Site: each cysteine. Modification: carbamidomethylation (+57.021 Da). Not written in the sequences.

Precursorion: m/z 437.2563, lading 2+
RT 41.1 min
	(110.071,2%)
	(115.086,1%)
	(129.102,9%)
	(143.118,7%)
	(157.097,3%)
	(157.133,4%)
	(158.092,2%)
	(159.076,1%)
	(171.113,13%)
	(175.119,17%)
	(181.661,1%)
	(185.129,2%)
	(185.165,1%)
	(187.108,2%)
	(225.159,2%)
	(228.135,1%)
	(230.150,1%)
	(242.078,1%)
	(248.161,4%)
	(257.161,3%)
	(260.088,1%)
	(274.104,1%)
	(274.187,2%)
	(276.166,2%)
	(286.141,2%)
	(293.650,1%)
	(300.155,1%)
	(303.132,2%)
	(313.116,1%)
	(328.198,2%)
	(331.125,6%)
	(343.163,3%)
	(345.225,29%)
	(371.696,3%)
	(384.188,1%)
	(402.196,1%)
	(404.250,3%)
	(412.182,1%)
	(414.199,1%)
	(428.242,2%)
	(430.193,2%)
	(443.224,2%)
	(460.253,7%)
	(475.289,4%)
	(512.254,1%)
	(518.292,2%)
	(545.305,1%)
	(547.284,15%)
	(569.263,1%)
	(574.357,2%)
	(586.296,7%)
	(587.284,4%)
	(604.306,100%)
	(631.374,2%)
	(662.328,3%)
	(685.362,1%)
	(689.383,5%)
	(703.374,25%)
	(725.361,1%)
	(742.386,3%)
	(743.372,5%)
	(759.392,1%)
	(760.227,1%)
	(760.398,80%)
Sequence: IADVAGVTK (high)
Modified residues: none; Theoretical neutral mass: 872.4967 Da; Precursor error: +1.5 ppm; Bond coverage: 5 of 8; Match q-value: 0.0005; Protein match: ESX conserved component EccC2. ESX-2 type VII secretion system protein. Possible membrane protein (eccC2, O05450); Taxon: Mycobacterium tuberculosis; Residues the ladder does not order: I1-A2, G6-V7, T8-K9
Matched peaks:
129.102: y1-H2O+
689.383: y7+
248.161: y2+
475.289: y5+
157.133: a2+
404.250: y4+
574.357: y6+
185.129: b2+
230.150: y2-H2O+
300.155: b3+
Another precursor seems to contribute: LGVGSDAVR, charge 2, m/z 437.24; its peaks: b2+ 171.113, y1+ 175.119, y2+ 274.187, y3+ 345.225, y4+ 460.253, y5+ 547.284, y6+ 604.306, y7+ 703.374, y8+ 760.398

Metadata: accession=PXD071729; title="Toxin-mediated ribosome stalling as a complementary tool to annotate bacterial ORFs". The sample was prepared from Mycobacterium tuberculosis H37Rv. Digestion was done with trypsin. The peptides were measured on Orbitrap Eclipse.